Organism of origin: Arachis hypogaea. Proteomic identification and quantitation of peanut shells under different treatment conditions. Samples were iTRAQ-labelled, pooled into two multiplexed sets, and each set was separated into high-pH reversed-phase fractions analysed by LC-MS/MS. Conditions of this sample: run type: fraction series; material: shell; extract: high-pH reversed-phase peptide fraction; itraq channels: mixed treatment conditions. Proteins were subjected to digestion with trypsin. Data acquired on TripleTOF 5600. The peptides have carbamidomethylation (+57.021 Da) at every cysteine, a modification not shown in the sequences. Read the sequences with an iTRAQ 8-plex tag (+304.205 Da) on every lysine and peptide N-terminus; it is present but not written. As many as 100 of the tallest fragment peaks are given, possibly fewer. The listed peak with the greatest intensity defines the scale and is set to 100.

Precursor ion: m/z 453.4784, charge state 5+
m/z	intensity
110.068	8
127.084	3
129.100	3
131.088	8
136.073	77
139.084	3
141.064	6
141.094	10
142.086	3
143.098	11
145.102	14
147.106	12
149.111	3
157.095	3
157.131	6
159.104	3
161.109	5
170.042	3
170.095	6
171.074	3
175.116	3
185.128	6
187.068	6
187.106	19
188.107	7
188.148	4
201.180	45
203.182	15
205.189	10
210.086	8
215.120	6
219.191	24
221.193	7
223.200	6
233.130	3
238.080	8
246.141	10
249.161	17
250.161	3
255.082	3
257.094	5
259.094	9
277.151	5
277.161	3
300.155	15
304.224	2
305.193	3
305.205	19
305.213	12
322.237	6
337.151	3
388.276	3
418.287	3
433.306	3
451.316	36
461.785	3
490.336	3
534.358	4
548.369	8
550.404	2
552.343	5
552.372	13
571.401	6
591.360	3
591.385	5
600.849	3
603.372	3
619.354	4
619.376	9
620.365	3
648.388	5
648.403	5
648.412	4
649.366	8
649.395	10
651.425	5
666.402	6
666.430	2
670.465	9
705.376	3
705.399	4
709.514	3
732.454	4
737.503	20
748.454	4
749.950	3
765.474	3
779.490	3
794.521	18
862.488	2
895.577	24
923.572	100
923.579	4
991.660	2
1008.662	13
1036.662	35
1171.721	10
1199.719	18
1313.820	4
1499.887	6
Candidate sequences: {"KGEIYLADVNTK": "99%"}
Modified residues: only the fixed ones
Elemental formula: C81[13C]21H171N24[15N]3O29
Calculated mass: 2262.3352 Da
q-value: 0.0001
Organism: Arachis hypogaea
Order not shown by the fragments: L6-D8
Peaks accounted for: {"136.073": "imm(Y)", "300.155": "internal GEI", "305.213": "intact tag", "433.306": "y1-18", "451.316": "y1", "534.358": "y2-18", "552.372": "y2", "591.360": "b5-18^2", "648.388": "b6-17^2", "648.403": "y3-18", "649.395": "y3-17", "666.402": "y3", "709.514": "a1", "737.503": "b1", "748.454": "y4-17", "749.950": "b8^2", "765.474": "y4", "794.521": "b2", "862.488": "y5-18", "895.577": "a3", "923.579": "b3", "1008.662": "a4", "1036.662": "b4", "1171.721": "a5", "1199.719": "b5"}